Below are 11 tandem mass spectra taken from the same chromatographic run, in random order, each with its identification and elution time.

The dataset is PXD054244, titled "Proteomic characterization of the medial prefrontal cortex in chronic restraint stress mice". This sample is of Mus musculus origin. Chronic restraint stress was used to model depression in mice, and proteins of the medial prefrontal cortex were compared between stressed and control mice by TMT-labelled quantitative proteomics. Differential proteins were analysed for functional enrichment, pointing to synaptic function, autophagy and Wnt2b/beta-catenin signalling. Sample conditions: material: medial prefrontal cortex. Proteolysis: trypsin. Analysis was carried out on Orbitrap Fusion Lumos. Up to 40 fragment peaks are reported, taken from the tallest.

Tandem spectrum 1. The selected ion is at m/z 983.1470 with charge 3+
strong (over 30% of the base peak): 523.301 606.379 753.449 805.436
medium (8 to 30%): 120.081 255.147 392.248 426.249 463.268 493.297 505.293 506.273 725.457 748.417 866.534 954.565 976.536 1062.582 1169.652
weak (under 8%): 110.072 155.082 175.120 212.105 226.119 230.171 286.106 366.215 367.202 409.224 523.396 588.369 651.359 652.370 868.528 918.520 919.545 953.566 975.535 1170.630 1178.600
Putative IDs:
1. (tmtpro)-STLFLSTDAGDEDGGDSGLGPGAPPGPR 0.99
Ions assigned: imm(F) 120.081, GP internal 155.082, y1 175.120, GPG internal 212.105, PGA internal 226.119, y2-NH3 255.147, b1 392.248, y4-NH3 409.224, y4 426.249, b2 493.297, y5-NH3 506.273, y5 523.301, b3-H2O 588.369, b3 606.379, y7 651.359, a4 725.457, y8 748.417, b4 753.449, y9 805.436, b5 866.534, y10 918.520, b6 953.566, y11 975.535, y12 1062.582, b8 1169.652
Retention time: 44.5 min

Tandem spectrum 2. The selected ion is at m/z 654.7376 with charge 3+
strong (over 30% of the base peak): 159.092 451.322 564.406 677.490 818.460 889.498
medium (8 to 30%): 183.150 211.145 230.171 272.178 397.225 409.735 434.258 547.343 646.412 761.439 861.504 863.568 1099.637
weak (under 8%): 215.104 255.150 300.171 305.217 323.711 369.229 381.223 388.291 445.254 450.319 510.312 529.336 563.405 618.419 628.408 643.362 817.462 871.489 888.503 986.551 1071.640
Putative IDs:
1. (tmtpro)-ELVDGAPLWLLK(tmtpro) 0.99
Ions assigned: imm(W) 159.092, PL-CO internal 183.150, PL internal 211.145, VD internal 215.104, LW-CO internal 272.178, LW internal 300.171, cleaved tag 305.217, PLW internal 397.225, b1 434.258, y1 451.322, PLWL internal 510.312, b2-H2O 529.336, b2 547.343, y2 564.406, a3 618.419, b3 646.412, y3 677.490, b4 761.439, b5 818.460, a6 861.504, y4 863.568, b6-H2O 871.489, b6 889.498, b7 986.551, a8 1071.640, b8 1099.637
Retention time: 58.2 min

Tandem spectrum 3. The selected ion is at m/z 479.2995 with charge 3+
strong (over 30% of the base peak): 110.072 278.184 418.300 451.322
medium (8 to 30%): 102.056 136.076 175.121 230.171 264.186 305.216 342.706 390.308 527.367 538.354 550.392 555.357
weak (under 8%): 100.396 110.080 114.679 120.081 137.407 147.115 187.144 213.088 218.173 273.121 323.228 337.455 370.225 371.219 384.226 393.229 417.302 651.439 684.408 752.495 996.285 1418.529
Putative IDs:
1. (tmtpro)-LHETLSK(tmtpro) 0.99
Ions assigned: imm(E) 102.056, imm(H) 110.072, b2++ 278.184, cleaved tag 305.216, b3++ 342.706, b4-H2O++ 384.226, a1 390.308, b4++ 393.229, b1 418.300, y1 451.322, a2 527.367, y2 538.354, b2 555.357, y3 651.439, b3 684.408
Retention time: 26.2 min

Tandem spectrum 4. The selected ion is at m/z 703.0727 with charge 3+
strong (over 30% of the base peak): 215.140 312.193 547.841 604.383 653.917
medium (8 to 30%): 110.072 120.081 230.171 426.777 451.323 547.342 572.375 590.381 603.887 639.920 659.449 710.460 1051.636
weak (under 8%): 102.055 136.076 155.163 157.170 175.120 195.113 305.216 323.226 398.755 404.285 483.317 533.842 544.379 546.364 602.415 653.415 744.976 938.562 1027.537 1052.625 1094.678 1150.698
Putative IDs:
1. (tmtpro)-K(tmtpro)DLEIVLC(cam)SEPPV 0.99
Ions assigned: imm(E) 102.055, PP internal 195.113, y2 215.140, cleaved tag 305.216, y3 312.193, b2++ 426.777, b3++ 483.317, b4++ 547.841, b5++ 604.383, b6++ 653.917, b7++ 710.460, b4 1094.678
Retention time: 49.8 min

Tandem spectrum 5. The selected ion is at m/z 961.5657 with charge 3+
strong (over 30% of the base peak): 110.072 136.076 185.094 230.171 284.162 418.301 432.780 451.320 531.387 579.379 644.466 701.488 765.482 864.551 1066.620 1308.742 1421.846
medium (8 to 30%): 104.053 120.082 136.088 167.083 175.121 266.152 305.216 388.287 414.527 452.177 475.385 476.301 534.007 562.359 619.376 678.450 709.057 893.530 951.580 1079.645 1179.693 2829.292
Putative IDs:
1. (tmtpro)-LLLGYSDIEIPSVVSVQSVQK(tmtpro) 0.99
Ions assigned: imm(Y) 136.076, PS-H2O internal 167.083, PS internal 185.094, PSV-H2O internal 266.152, PSV internal 284.162, cleaved tag 305.216, b1 418.301, y1 451.320, b2 531.387, y2-NH3 562.359, y2 579.379, b3 644.466, y3 678.450, b4 701.488, y4 765.482, b5 864.551, y5 893.530, b6 951.580, b7 1066.620, y7 1079.645, b8 1179.693, b9 1308.742, b10 1421.846
Retention time: 58.1 min

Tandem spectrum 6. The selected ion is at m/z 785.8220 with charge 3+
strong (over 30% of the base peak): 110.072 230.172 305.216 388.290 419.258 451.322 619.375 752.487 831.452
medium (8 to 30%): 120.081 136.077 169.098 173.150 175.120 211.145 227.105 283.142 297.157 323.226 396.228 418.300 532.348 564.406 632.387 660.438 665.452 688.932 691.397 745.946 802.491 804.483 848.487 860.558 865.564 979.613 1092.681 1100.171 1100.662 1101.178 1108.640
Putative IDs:
1. (tmtpro)-NLSPDK(tmtpro)INLSTLK(tmtpro) 0.99
Ions assigned: cleaved tag 305.216, b1 419.258, y1 451.322, b2 532.348, y2 564.406, b3 619.375, b6++ 632.387, K(tmtpro)IN internal 660.438, y3 665.452, b7++ 688.932, b8++ 745.946, y4 752.487, b9++ 802.491, b5 831.452, y5 865.564, y6 979.613
Retention time: 41.7 min

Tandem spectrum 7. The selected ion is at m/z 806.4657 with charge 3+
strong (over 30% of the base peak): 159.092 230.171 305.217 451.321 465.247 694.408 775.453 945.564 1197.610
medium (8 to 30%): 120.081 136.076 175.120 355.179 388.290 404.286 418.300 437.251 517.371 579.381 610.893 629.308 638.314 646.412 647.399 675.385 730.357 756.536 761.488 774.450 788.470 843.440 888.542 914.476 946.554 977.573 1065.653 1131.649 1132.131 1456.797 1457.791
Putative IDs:
1. (tmtpro)-C(cam)PLLK(tmtpro)PWALTFSYGR 0.99
Ions assigned: imm(F) 120.081, imm(Y) 136.076, imm(W) 159.092, y1 175.120, cleaved tag 305.217, PWA internal 355.179, a1 437.251, b1 465.247, b5++ 610.893, y5 629.308, b3 675.385, y6 730.357, PLLK(tmtpro) internal 756.536, b4 788.470, y7 843.440, y8 914.476, y10 1197.610
Retention time: 54.1 min

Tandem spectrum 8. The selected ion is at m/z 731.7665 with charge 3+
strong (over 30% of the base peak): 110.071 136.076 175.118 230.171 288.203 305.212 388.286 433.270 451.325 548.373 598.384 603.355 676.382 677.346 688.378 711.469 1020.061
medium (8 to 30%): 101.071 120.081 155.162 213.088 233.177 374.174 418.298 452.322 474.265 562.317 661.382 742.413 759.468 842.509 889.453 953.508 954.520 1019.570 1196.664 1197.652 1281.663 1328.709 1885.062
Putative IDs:
1. (tmtpro)-QEDK(tmtpro)LEMLFK(tmtpro) 0.99
Ions assigned: imm(Q) 101.071, imm(F) 120.081, cleaved tag 305.212, LEM internal 374.174, b1 433.270, y1 451.325, b2 562.317, y2 598.384, b5-NH3++ 603.355, b6++ 676.382, b3 677.346, y3 711.469, y4 842.509, y5-NH3 954.520
Retention time: 47.7 min

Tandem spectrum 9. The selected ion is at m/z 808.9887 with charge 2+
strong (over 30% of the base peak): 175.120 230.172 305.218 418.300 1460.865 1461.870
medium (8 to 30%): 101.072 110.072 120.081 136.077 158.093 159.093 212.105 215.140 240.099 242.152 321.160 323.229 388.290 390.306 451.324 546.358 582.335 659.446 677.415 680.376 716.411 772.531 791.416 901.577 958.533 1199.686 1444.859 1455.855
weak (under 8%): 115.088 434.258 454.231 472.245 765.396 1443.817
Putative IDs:
1. (tmtpro)-IQLLEQQLATR 0.99
Ions assigned: imm(Q) 101.072, y1-NH3 158.093, y1 175.120, cleaved tag 305.218, a1 390.306, b1 418.300, b2 546.358, b3 659.446, y6 716.411, b4 772.531, b5 901.577, y8 958.533, y10 1199.686
Retention time: 49.1 min

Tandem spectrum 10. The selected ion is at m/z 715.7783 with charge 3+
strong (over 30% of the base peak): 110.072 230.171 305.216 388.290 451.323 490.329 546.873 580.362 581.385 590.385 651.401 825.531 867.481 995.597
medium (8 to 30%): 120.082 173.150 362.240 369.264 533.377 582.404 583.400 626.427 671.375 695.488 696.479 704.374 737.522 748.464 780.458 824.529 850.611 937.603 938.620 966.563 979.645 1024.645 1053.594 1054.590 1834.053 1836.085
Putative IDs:
1. (tmtpro)-K(tmtpro)IEISVSEAEK(tmtpro) 0.90
Ions assigned: cleaved tag 305.216, b1++ 369.264, y1 451.323, b3++ 490.329, b4++ 546.873, y2 580.362, b5-H2O++ 581.385, b5++ 590.385, y3 651.401, b1 737.522, y4 780.458, b2 850.611, y5 867.481, y6 966.563, b3 979.645, y7 1053.594
Retention time: 35.1 min

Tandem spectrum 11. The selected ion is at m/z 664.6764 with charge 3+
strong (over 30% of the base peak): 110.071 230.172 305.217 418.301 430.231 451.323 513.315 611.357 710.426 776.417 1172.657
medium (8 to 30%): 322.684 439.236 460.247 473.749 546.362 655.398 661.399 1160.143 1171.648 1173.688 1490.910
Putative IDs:
1. (tmtpro)-LQDDTSC(cam)SAVC(cam)K(tmtpro) 0.99
Ions assigned: cleaved tag 305.217, b1 418.301, y1 451.323, b2 546.362, y2 611.357, y3 710.426, b4 776.417
Retention time: 29.1 min